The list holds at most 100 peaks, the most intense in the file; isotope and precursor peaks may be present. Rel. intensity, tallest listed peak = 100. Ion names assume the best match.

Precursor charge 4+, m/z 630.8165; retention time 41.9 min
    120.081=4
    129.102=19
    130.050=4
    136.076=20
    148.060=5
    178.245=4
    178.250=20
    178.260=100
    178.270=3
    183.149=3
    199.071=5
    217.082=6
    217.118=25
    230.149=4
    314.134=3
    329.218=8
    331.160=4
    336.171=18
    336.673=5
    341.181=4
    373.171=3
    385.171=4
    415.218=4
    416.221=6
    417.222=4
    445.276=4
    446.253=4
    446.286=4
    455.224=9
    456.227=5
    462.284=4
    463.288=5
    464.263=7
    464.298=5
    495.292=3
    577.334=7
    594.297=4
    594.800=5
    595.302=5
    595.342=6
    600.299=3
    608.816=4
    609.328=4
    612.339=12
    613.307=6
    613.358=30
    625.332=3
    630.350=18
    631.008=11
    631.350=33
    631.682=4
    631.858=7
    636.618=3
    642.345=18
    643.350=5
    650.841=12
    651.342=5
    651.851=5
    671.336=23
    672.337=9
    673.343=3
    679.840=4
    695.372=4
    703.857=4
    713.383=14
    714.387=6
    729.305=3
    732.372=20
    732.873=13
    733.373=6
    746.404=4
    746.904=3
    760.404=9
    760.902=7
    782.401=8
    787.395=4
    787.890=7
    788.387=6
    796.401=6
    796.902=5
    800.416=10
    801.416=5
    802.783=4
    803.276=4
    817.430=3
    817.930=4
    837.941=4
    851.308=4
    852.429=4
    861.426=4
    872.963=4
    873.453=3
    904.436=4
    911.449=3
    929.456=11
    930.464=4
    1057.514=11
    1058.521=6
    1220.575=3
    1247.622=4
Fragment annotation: {"217.118": "y2", "331.160": "y3", "671.336": "y6", "336.171": "y6++", "594.297": "y11++", "650.841": "y12++", "732.372": "y13++", "796.401": "y14++", "904.436": "y16++", "329.218": "b3", "642.345": "b6", "713.383": "b7", "800.416": "b8", "929.456": "b9", "1057.514": "b10", "1220.575": "b11", "817.430": "b15++", "314.134": "y3-NH3", "787.395": "y14-H2O++", "787.890": "y14-NH3++", "495.292": "b5-H2O", "695.372": "b7-H2O", "782.401": "b8-H2O", "911.449": "b9-H2O", "852.429": "b16-NH3++", "341.181": "int PDK", "385.171": "int PSEA", "455.224": "int PDKN", "136.076": "immonium Y", "336.673": "y6++ 13C", "456.227": "int PDKN 13C", "594.800": "y11++ 13C", "595.302": "y11++ 13C2", "643.350": "b6 13C", "651.342": "y12++ 13C", "672.337": "y6 13C", "673.343": "y6 13C2", "714.387": "b7 13C", "732.873": "y13++ 13C", "733.373": "y13++ 13C2", "788.387": "y14-NH3++ 13C", "796.902": "y14++ 13C", "801.416": "b8 13C", "817.930": "b15++ 13C", "930.464": "b9 13C", "1058.521": "b10 13C"}
Putative IDs:
1. KSLPSEASEQYLTKASEPDKNPT - 99%
Precursor mass error: -0.9 ppm; Intensity explained: 45%; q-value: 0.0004; Protein: Neuronal cell adhesion molecule (NRCAM, Q92823); Protein positions: 729-751; Neutral mass: 2519.237 Da; Stretches of unproven order: K1-L3, P4-E6, T13-A15, S16-E17, P18-K20, P22-T23

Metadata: Organism of origin: Homo sapiens. Sample conditions: material: brain tumor tissue; clinical group: medulloblastoma; extract: HLA class II immunoprecipitation (Tü39 and L243). Peptides analyzed as is, no protease digest. Spectra were acquired by HCD fragmentation; the instrument was Orbitrap Fusion Lumos.